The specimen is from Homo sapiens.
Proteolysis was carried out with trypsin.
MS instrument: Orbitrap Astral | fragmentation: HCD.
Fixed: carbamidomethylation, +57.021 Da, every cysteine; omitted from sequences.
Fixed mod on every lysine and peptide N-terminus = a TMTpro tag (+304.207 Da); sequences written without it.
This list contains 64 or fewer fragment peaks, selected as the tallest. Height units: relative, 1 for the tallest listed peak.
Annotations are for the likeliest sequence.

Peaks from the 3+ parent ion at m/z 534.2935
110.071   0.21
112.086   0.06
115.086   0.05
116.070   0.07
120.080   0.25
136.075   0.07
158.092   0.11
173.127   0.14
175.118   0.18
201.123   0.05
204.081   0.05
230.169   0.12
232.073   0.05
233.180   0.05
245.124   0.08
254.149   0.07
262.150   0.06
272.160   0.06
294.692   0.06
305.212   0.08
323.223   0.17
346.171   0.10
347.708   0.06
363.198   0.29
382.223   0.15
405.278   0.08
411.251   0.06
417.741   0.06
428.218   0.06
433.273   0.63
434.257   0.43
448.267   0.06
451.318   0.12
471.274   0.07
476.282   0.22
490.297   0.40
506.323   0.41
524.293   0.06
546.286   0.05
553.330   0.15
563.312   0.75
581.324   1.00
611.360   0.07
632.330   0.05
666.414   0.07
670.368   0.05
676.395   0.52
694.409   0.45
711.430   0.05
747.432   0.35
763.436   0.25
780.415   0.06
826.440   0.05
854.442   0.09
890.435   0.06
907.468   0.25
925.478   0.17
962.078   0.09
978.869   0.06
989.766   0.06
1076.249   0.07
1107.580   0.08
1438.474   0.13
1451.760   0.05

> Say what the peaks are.
- 112.09: Imm-R-17
- 120.08: Imm-F
- 158.09: y1-17
- 173.13: internal LS-28
- 175.12: y1
- 201.12: internal LS
- 204.08: internal CA-28
- 232.07: internal CA
- 245.12: y2-17
- 254.15: internal ALS-18
- 262.15: y2
- 272.16: internal ALS
- 305.21: tag ion
- 346.17: y3-17
- 363.20: y3
- 434.26: b1
- 476.28: y4
- 546.29: y5-17
- 553.33: a2
- 563.31: y5
- 581.32: b2
- 666.41: a3
- 676.40: y6
- 694.41: b3
- 747.43: y7
- 826.44: a4
- 854.44: b4
- 890.44: y8-17
- 907.47: y8
- 925.48: b5
- 1107.58: b7-18

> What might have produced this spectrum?
EFICALSITSR
Posterior probability: 0.99

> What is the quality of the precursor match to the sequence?
m/z calculated: 534.2944. Resulting error: -1.8 ppm.

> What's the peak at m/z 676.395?
The signal at m/z 676.395 is annotated y6: the last 6 residues (LSITSR), charge 1+.

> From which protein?
Visinin-like protein 1 (VSNL1, P62760), residues 84 to 94.

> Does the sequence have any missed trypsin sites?
No site was missed.